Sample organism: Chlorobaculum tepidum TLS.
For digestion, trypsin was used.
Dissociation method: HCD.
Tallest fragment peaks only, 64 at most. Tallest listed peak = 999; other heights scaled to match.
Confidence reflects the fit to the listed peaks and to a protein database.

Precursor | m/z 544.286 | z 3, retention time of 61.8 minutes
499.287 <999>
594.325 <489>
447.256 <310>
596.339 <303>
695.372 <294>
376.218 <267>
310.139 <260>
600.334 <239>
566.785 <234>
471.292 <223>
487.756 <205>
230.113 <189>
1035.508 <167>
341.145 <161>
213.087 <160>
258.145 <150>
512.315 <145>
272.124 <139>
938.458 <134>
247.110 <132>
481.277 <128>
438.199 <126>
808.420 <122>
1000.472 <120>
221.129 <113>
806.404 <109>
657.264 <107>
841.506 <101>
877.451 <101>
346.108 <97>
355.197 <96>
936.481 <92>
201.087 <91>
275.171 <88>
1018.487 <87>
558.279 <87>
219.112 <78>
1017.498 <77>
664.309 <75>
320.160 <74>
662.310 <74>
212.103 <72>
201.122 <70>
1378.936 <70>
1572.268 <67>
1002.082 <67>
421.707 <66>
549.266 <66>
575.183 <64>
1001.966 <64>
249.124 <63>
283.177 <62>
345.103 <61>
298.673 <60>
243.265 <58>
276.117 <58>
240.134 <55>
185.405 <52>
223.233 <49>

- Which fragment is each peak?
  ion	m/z
y2	275.171
y3	376.218
y4	447.256
y5	594.325
y6	695.372
y8	938.458
y9	1035.508
y10++	566.785
b5	499.287
b6	596.339
b6++	298.673
b8	808.420
b9	936.481
y2-NH3	258.145
y7-NH3	806.404
y9-H2O	1017.498
y9-NH3	1018.487
b5-H2O	481.277
a5	471.292
internal AE	201.087
internal QT-H2O	212.103
internal PD	213.087
internal FA	219.112
internal TF-CO	221.129
internal QT	230.113
internal TF	249.124
internal AEA	272.124
internal PPD	310.139
internal TFA	320.160
internal PDQ	341.145
internal PPDQ	438.199

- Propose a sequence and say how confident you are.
    KVAEAPPDQTFATQK, near certain

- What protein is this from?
  TonB family protein (CT1583, Q8KC43), residues 129 to 143.